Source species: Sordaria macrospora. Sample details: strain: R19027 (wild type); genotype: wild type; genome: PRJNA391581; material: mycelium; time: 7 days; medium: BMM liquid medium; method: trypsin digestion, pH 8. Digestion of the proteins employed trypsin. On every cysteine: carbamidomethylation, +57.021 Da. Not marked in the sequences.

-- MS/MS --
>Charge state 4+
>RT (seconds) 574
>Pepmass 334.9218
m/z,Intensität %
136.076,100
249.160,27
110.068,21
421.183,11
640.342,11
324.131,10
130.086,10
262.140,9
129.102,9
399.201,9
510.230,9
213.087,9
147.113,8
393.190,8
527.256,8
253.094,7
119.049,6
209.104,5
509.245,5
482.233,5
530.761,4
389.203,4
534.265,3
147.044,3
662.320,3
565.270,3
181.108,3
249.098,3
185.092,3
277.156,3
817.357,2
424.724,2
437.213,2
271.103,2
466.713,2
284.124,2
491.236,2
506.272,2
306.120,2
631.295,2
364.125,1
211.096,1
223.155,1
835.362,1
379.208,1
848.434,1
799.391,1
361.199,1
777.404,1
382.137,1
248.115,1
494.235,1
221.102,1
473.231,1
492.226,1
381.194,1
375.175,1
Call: LYPDAHIQHDK (high)
Modified residues: none; Theoretical neutral mass: 1335.6571 Da; Error: +0.7 ppm; Matched intensity: 79%; Source protein: RNA helicase (SMACR_04342, A0A8S9A3V3); Taxon: Sordaria macrospora; Residues whose order the peaks leave open: L1-Y2
Ions assigned:
147.113 → y1+ +K
262.140 → y2+ +D
399.201 → y3+ +H
527.256 → y4+ +Q
640.342 → y5+ +I
777.404 → y6+ +H
389.203 → y6++
848.434 → y7+ +A
424.724 → y7++
482.233 → y8++ +D
530.761 → y9++ +P
277.156 → b2+ +LY
129.102 → y1-H2O+
130.086 → y1-NH3+
381.194 → y3-H2O+
509.245 → y4-H2O+
510.230 → y4-NH3+
473.231 → y8-H2O++
249.160 → a2+
181.108 → int AH-CO
185.092 → int PD-CO
209.104 → int AH
213.087 → int PD
253.094 → int HD
284.124 → int PDA
324.131 → int DAH
379.208 → int HIQ
421.183 → int PDAH
437.213 → int DAHI
494.235 → int IQHD
534.265 → int PDAHI
136.076 → imm. Y